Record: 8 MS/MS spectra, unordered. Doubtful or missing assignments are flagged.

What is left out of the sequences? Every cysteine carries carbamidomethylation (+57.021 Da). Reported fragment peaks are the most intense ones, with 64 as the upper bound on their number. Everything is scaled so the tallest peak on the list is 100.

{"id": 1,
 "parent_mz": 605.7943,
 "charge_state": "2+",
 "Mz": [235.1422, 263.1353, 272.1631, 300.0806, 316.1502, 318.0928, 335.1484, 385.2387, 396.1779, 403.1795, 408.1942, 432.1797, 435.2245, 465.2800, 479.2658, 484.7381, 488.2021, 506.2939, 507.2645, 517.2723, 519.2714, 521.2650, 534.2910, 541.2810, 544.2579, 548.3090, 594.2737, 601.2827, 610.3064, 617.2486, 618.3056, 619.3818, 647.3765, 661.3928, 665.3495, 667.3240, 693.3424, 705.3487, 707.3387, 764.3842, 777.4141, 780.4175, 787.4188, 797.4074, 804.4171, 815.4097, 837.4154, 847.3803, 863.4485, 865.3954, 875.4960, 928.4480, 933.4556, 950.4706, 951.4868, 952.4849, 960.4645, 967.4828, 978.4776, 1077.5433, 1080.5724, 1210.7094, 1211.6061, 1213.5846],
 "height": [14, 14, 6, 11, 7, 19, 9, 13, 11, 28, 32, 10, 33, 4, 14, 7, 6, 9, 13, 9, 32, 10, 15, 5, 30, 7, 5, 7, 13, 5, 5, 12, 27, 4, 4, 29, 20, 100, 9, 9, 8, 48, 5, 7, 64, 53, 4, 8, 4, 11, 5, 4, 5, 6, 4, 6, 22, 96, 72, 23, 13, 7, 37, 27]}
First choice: DSDILGK(+86.04)YVD, 0.90
Peak annotations: 300.08 [b(3)-H2O], 316.15 [internal-SDI], 318.09 [b(3)], 396.18 [y(3)], 435.22 [internal-GK(+86.04)Y], 534.29 [internal-GK(+86.04)YV], 544.26 [b(5)], 548.31 [internal-LGK(+86.04)Y], 601.28 [b(6)], 610.31 [y(4)], 667.32 [y(5)], 780.42 [y(6)], 787.42 [a(7)], 797.41 [b(7)-H2O], 815.41 [b(7)], 875.50 [y(7)-H2O], 960.46 [b(8)-H2O], 978.48 [b(8)], 1077.54 [b(9)]

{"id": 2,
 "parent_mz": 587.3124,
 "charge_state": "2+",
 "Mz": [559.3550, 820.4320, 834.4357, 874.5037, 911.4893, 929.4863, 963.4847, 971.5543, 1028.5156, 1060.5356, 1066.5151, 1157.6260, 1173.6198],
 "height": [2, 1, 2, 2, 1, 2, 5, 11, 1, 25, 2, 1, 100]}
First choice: LPECEK(+86.04)LAK, 0.35
Peak annotations: 834.44 [y(6)], 963.48 [y(7)], 1060.54 [y(8)], 1173.62 [p]

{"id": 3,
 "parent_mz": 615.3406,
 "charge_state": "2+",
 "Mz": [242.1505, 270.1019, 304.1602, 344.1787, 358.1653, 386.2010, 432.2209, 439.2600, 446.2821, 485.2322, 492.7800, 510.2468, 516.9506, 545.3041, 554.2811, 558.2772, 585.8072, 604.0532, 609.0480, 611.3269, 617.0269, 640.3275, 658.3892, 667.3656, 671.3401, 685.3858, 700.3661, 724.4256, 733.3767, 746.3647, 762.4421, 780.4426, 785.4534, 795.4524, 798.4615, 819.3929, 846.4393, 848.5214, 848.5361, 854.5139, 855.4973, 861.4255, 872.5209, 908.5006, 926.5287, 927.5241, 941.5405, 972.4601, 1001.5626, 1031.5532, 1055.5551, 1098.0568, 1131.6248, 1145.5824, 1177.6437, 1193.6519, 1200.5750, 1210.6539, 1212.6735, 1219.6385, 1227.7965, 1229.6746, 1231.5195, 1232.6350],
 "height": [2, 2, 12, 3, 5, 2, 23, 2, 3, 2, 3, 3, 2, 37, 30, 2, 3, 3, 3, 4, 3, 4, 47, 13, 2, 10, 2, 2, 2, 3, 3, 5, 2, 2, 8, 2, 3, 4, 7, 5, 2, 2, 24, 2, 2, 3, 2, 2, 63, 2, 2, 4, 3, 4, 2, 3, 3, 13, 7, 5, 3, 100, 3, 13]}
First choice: EVEK(+86.04)LIQER, 0.90
Peak annotations: 242.15 [internal-IQ], 304.16 [y(2)], 358.17 [b(3)], 432.22 [y(3)], 545.30 [y(4)], 554.28 [b(4)-H2O], 658.39 [y(5)], 667.37 [b(5)-H2O], 798.46 [b(6)], 854.51 [y(6)-H2O], 855.50 [y(6)-NH3], 872.52 [y(6)], 926.53 [b(7)], 927.52 [b(7) isotope], 1001.56 [y(7)], 1055.56 [b(8)], 1229.67 [p]

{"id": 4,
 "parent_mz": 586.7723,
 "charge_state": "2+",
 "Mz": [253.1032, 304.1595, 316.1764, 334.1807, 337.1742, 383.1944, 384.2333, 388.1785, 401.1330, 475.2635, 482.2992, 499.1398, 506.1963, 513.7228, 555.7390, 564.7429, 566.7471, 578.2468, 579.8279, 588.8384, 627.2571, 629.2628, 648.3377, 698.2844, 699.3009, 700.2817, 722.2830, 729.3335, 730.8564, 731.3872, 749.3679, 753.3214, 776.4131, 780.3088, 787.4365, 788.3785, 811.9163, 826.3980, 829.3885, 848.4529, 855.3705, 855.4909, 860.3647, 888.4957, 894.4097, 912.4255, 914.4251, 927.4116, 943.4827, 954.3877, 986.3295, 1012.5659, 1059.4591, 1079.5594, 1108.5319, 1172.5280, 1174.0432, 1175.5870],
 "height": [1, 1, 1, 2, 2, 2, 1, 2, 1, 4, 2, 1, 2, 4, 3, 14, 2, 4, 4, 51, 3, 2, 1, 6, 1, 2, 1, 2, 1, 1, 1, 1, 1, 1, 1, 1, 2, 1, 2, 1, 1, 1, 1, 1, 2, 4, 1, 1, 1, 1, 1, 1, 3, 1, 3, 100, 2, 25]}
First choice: LM(+15.99)K(+86.04)AYCER, 0.40
Peak annotations: 304.16 [y(2)], 475.26 [b(3)], 482.30 [b(4)-CH4SO], 627.26 [y(4)], 698.28 [y(5)], 894.41 [y(6)-H2O], 912.43 [y(6)], 1059.46 [y(7)]

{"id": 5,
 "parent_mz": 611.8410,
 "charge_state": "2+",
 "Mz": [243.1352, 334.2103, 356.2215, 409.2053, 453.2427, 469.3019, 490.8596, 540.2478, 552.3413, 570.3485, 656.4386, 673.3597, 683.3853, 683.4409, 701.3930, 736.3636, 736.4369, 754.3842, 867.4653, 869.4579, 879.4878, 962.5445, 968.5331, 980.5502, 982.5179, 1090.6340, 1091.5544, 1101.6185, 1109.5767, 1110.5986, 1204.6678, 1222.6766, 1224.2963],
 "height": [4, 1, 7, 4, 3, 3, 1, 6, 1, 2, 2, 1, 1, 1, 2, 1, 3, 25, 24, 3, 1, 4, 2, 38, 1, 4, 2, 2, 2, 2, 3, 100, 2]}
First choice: IELIK(+86.04)MFDK, 0.90
Peak annotations: 243.14 [b(2)], 356.22 [b(3)], 409.21 [y(3)], 469.30 [b(4)], 540.25 [y(4)], 570.35 [internal-ELIK(+86.04)], 683.44 [b(5)], 736.36 [y(5)-H2O], 754.38 [y(5)], 867.47 [y(6)], 962.54 [y(7)-H2O], 980.55 [y(7)], 1109.58 [y(8)], 1222.68 [p]

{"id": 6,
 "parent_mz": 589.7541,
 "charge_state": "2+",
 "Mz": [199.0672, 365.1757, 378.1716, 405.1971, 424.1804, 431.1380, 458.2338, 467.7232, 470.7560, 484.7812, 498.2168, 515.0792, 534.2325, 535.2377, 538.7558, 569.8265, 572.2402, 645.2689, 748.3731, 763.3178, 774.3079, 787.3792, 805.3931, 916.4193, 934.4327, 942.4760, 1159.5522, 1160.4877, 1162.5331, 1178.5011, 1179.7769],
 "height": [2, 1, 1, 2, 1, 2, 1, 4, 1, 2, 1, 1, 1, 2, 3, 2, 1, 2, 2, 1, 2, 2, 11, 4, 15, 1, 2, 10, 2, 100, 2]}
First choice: DEEGK(+86.04)EEEK, 0.90
Peak annotations: 405.20 [y(3)], 431.14 [b(4)], 467.72 [y(7)++], 534.23 [y(4)], 645.27 [b(5)], 748.37 [y(5)], 774.31 [b(6)], 787.38 [y(6)-H2O], 805.39 [y(6)], 916.42 [y(7)-H2O], 934.43 [y(7)], 1178.50 [p]

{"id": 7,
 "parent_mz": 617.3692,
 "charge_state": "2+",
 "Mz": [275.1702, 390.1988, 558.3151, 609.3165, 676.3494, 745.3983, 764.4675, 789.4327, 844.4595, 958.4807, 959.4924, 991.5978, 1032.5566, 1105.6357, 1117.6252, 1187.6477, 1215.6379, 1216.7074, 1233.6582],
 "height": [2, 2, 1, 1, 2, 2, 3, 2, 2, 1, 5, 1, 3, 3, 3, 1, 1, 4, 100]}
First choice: KNNIK(+86.04)LYVR, 0.40
Peak annotations: 764.47 [y(5)], 991.60 [y(7)], 1105.64 [y(8)]

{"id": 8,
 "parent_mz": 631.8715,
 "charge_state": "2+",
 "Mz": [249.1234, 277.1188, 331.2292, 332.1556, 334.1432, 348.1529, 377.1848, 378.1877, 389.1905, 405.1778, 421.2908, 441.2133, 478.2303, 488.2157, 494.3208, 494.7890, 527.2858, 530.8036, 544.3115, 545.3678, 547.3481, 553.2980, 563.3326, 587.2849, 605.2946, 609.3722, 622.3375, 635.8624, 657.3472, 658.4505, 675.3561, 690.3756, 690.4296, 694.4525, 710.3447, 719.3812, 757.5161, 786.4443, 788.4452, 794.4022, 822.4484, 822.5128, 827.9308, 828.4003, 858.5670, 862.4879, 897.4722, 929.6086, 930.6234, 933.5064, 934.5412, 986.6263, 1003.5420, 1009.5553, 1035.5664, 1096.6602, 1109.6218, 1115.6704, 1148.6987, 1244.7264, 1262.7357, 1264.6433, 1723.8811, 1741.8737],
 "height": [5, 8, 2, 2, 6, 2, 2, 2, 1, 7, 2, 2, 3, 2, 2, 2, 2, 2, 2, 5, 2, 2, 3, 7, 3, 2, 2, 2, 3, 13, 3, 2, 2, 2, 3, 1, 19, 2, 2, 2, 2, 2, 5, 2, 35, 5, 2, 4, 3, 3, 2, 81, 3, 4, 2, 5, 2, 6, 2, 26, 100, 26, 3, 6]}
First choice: FEGATVLK(+86.04)ALK, 0.90
Peak annotations: 249.12 [a(2)], 277.12 [b(2)], 334.14 [b(3)], 377.18 [a(4)], 405.18 [b(4)], 488.22 [b(5)-H2O], 545.37 [y(4)], 587.28 [b(6)-H2O], 605.29 [b(6)], 658.45 [y(5)], 757.52 [y(6)], 858.57 [y(7)], 929.61 [y(8)], 986.63 [y(9)], 1003.54 [b(9)], 1115.67 [y(10)], 1262.74 [p]

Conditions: Sample from Mus musculus. Digestion of the proteins employed trypsin. Acquired on timsTOF Pro. Processing: isotope clusters collapsed and converted to charge 1; other peaks left as measured.